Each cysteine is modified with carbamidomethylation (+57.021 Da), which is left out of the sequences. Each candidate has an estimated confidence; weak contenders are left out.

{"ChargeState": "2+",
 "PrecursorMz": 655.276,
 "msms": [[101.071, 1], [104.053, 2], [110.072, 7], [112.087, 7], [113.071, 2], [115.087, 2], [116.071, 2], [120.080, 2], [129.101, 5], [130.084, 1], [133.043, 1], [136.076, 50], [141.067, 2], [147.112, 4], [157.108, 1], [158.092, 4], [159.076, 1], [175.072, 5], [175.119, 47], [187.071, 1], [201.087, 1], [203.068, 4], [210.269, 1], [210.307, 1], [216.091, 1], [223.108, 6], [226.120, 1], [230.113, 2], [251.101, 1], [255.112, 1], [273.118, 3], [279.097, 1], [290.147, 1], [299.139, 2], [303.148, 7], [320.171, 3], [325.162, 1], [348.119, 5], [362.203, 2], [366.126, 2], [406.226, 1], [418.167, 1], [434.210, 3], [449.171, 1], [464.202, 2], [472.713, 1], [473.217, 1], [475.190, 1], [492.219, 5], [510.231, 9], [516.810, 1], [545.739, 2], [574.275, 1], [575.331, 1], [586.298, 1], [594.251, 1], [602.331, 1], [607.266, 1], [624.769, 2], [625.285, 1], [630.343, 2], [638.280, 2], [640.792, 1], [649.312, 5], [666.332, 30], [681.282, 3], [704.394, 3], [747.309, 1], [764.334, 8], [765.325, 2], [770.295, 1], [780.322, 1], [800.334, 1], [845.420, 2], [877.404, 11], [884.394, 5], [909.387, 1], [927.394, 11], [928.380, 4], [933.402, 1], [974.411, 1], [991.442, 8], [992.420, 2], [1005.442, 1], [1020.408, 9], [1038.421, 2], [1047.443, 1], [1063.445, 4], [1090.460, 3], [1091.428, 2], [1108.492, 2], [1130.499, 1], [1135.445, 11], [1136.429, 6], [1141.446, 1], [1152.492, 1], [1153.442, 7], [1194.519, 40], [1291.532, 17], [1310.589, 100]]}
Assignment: DSYYDRGYDR, 0.99
Calculated mass: 1308.5371 Da | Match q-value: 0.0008 | Protein match: Transformer 2 alpha (Tra2a, A0A8J8Y9E0) | Precursor neutral mass: 1308.537 Da | Residues whose order the peaks leave open: Y4-D5, G7-Y8
Interpreted peaks: 136.076 -> immonium Y | 175.119 -> y1 | 1194.519 -> y9 | 666.332 -> y5 | 927.394 -> y7-17 | 1020.408 -> b8 | 510.231 -> y4 | 764.334 -> y6-17 | 112.087 -> immonium R-17 | 223.108 -> internal SY-28 | 348.119 -> b3-18 | 175.072 -> a2 | 492.219 -> y4-18 | 649.312 -> y5-17 | 158.092 -> y1-17 | 203.068 -> b2 | 273.118 -> y2-17 | 1090.460 -> y8-17 | 366.126 -> b3 | 464.202 -> y7-17^2 | 545.739 -> y8-17^2 | 157.108 -> y1-18 | 473.217 -> y7^2 iso1 | 251.101 -> internal SY | 472.713 -> y7^2 | 279.097 -> internal YD | 290.147 -> y2

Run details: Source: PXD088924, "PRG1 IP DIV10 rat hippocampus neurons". The sample analysed here came from Rattus norvegicus. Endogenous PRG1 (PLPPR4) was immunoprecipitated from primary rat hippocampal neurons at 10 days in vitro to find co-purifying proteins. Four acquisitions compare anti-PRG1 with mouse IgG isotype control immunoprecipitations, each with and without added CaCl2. Sample details: material: primary hippocampal neurons, immunoprecipitate; time: 10 days in vitro. Peptides were produced with trypsin as the protease. The mass spectrometer was Q Exactive HF-X. The software merged each recognised isotope cluster into one peak at charge 1.